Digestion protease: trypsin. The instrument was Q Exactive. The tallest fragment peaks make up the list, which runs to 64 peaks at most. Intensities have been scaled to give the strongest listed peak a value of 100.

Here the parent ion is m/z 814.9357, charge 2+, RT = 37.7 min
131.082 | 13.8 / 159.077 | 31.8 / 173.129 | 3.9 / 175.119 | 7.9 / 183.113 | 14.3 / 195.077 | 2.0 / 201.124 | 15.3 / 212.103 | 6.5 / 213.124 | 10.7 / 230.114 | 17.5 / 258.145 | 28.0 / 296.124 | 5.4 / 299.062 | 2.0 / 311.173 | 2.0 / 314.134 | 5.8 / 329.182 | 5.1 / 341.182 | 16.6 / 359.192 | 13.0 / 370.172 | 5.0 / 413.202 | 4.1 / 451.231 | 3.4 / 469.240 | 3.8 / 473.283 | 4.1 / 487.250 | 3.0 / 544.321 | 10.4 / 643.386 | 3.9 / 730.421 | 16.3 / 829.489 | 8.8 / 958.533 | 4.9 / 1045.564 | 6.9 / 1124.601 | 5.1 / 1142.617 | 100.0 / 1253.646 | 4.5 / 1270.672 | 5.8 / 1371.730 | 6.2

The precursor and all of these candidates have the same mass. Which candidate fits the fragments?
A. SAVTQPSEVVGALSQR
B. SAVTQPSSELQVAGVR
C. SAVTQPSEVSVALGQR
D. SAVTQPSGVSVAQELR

SAVTQPSEVSVALGQR, choice C. The b and y ions that match come to 12 for A, 10 for B, 15 for C and 10 for D.

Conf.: 0.99
Fragment ions: 175.119 y(1) +R, 473.283 y(4) +LGQ, 544.321 y(5) +A, 643.386 y(6) +V, 730.421 y(7) +S, 829.489 y(8) +V, 958.533 y(9) +E, 1045.564 y(10) +S, 1142.617 y(11) +P, 1270.672 y(12) +Q, 1371.730 y(13) +T, 159.077 b(2) +SA, 258.145 b(3) +V, 359.192 b(4) +T, 487.250 b(5) +Q, 1124.601 y(11)-H2O, 1253.646 y(12)-NH3, 341.182 b(4)-H2O, 469.240 b(5)-H2O, 131.082 a(2), 173.129 int VT-CO, 183.113 int VT-H2O, 201.124 int VT, 212.103 int TQ-H2O, 230.114 int TQ, 296.124 int PSE-H2O, 311.173 int VTQ-H2O, 314.134 int PSE, 329.182 int VTQ, 413.202 int PSEV